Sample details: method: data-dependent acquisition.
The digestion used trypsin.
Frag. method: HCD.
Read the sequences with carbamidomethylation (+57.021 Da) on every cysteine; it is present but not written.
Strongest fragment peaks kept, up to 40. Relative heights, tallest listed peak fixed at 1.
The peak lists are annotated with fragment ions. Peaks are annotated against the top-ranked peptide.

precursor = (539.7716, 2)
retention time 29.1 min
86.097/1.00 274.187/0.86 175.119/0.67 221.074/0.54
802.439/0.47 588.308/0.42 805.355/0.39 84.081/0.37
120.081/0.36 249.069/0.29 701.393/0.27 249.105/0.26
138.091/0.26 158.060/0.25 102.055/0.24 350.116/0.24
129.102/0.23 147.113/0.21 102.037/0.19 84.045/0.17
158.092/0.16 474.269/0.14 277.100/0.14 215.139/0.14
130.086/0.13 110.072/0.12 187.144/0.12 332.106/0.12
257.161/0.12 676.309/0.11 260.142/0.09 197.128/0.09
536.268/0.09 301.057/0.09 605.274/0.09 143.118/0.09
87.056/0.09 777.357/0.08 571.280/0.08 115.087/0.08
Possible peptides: unassigned
Measured neutral mass: 1077.529 Da